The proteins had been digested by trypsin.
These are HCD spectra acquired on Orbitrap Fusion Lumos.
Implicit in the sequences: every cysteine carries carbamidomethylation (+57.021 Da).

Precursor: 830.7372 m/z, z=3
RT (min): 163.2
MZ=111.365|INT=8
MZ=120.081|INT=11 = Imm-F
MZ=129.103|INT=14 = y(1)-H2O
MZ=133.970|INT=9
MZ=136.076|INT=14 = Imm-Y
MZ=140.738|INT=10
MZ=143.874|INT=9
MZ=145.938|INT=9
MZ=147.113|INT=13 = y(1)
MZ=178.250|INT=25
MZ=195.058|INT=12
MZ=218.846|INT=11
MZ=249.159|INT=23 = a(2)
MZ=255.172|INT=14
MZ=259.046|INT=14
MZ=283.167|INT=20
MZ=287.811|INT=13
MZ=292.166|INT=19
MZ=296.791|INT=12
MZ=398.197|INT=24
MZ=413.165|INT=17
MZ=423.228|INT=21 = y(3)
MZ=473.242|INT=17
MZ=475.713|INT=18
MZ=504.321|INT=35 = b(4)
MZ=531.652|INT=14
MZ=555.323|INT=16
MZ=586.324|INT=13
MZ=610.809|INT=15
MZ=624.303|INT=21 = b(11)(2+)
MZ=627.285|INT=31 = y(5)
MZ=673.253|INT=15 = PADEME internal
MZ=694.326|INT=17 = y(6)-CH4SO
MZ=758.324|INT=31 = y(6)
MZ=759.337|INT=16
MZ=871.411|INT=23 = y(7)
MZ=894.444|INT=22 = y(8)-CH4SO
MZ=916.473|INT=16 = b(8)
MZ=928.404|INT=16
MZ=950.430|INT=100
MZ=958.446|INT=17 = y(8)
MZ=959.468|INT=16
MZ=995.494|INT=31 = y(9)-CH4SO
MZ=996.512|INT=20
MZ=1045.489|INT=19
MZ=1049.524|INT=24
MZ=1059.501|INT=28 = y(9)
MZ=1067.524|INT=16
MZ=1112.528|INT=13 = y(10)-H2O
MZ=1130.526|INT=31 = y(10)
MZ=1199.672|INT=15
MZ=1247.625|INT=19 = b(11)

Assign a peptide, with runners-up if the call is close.
1) IYKVPADEMEALATSLMGM[+15.9949]FEK 98%

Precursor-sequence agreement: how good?
By calculation the m/z is 830.7370, which means an error of +0.2 ppm.

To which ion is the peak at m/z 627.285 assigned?
m/z 627.285 represents y(5), namely the last 5 residues (GMFEK), charge 1+.

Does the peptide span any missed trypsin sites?
Missed cleavages: 1; C-terminal to K3.